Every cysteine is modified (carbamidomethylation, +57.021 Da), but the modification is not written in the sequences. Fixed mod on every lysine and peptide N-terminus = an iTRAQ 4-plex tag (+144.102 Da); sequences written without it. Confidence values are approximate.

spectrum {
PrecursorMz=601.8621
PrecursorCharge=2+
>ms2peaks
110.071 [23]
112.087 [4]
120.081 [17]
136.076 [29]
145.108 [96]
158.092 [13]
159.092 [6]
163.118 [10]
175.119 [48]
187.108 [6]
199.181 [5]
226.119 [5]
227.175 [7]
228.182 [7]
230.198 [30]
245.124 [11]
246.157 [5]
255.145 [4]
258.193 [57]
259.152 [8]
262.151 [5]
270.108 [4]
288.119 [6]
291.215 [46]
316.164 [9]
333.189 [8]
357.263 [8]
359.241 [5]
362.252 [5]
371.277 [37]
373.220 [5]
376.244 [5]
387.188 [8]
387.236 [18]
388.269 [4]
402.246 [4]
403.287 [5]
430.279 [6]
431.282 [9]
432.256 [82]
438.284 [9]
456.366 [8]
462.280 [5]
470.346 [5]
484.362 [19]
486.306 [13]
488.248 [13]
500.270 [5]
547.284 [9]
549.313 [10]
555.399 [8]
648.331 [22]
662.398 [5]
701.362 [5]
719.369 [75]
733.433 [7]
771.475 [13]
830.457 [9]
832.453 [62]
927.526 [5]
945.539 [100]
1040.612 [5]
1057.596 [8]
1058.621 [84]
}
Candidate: ILIATDVASR
Estimated probability: 95%
Close rivals: ILLATDVASR (5%)
These differ only by I and L, which have the same mass.
Modifications: only the fixed ones | Calculated mass: 1201.7152 Da | Matched intensity: 64% | Bonds covered: 9 of 9
Identified fragments, assuming the first: 945.539 (y9), 145.108 (whole tag), 432.256 (y4), 719.369 (y7), 832.453 (y8), 258.193 (b1), 175.119 (y1), 371.277 (b2), 230.198 (a1), 648.331 (y6), 484.362 (b3), 771.475 (b6), 158.092 (y1-NH3), 245.124 (y2-NH3), 547.284 (y5), 316.164 (y3-NH3), 456.366 (a3), 333.189 (y3), 387.188 (internal-ATDV), 555.399 (b4), 227.175 (internal-LI), 288.119 (internal-ATD), 262.151 (y2), 701.362 (y7-H2O), 927.526 (y9-H2O), 199.181 (internal-LI-CO), 112.087 (imm(R-NH3)), 270.108 (internal-ATD-H2O)

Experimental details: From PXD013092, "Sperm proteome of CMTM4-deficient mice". The sample under study is from Mus musculus. Sample details: material: sperm; itraq mix: Cmtm4 knockout and wild type. The peptides come from proteins digested with trypsin. Acquisition was done on Q Exactive.